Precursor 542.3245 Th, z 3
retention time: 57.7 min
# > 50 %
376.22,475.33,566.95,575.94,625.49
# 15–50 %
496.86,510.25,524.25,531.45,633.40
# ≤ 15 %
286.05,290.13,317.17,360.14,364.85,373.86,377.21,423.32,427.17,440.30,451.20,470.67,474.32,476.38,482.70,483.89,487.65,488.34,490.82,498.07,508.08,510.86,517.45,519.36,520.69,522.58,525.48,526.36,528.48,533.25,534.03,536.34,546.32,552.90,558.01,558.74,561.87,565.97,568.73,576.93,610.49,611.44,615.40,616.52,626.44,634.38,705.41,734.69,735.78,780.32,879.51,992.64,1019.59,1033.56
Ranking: {"LSHANSAVVLSAVK[+229.1629]": "98%"}
PTMs: a TMT 6/10/11-plex tag on K14
Calculated monoisotopic mass: 1623.9511 Da
Precursor mass error: +0.4 ppm
Share of listed intensity explained: 68%
Bond coverage: 6 of 13
Fragment annotation:
475.33	y2
566.95	b12-18^2
625.49	b13^2
575.94	b12^2
376.22	y1
496.86	b10^2
531.45	b11-18^2
633.40	y4
536.34	prec-18^3
616.52	b13-18^2 or y4-17
476.38	y2 M+1
879.51	b9
377.21	y1 M+1
634.38	y4 M+1
546.32	y3
780.32	b8
615.40	y4-18
992.64	b10

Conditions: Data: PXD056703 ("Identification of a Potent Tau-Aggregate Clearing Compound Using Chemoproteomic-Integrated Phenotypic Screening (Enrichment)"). The sample originates from Homo sapiens. Live SH-SY5Y cells treated with probe (5 µM) ± competitor (25 µM) 30 min; lysis, CuAAC click to biotin-azide, MeOH/CHCl3 precipitation, reduction/alkylation, streptavidin enrichment, on-bead trypsin digestion, TMT labelling, fractionation; Orbitrap Fusion Lumos. Sample details: strain: SH-SY5Y; material: cell lysate; extract: streptavidin enrichment of probe-labelled proteins. Proteins were cut into peptides with trypsin. Setup: Orbitrap Fusion Lumos, CID. Fragment m/z values are accurate only to about 0.5.